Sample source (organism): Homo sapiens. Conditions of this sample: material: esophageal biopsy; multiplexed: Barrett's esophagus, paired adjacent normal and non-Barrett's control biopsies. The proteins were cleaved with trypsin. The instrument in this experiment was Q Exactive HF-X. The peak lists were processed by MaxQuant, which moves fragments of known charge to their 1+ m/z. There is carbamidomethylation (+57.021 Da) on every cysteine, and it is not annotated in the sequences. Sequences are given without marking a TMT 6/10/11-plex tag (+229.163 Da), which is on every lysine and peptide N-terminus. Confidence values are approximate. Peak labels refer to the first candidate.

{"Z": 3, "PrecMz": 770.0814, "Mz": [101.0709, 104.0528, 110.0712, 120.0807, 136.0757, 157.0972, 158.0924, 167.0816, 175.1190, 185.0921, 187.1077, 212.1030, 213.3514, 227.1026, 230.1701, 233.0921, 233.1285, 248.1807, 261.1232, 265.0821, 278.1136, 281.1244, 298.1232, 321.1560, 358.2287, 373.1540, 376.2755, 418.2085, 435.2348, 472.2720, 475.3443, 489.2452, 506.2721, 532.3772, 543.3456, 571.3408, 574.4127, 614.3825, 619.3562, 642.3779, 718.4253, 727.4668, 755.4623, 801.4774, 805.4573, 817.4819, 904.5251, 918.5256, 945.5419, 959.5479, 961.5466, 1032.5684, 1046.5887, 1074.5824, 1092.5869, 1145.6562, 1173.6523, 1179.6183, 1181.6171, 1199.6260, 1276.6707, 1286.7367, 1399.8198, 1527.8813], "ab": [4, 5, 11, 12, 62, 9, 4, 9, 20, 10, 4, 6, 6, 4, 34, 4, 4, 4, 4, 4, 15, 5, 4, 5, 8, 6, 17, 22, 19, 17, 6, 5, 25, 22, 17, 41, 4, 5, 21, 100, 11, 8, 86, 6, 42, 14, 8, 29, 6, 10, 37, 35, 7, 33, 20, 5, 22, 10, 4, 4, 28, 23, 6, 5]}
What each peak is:
* 101.07 = imm. Q
* 104.05 = imm. M
* 136.08 = imm. Y
* 157.10 = GV internal
* 158.09 = y1-NH3
* 167.08 = PS-H2O internal
* 175.12 = y1
* 185.09 = PS internal
* 187.11 = VS internal
* 212.10 = NP internal
* 230.17 = cleaved tag
* 233.13 = PY-CO internal
* 261.12 = PY internal
* 278.11 = YN internal
* 321.16 = y2-NH3
* 358.23 = b1
* 373.15 = PSMG internal
* 418.21 = y3-NH3
* 435.23 = y3
* 472.27 = b2
* 489.25 = y4-NH3
* 506.27 = y4
* 543.35 = a3
* 571.34 = b3
* 614.38 = a4
* 619.36 = y5
* 642.38 = b4
* 718.43 = y6
* 727.47 = a5
* 755.46 = b5
* 805.46 = y7
* 904.53 = y8
* 918.53 = b6
* 961.55 = y9
* 1032.57 = b7
* 1074.58 = y10-H2O
* 1092.59 = y10
* 1179.62 = y11
* 1199.63 = b9-NH3
* 1276.67 = y12
Putative peptide: QNVAIYNPSMGVSVLAPYR
Confidence: almost certain, 99%
Elemental formula: C101[13C]4H167N26[15N]O29S; Calculated mass: 2307.2248 Da; Bond coverage: 17 of 18; Source protein: Nectin-1 (NECTIN1, Q15223); Residues: 76-94; Taxon: Homo sapiens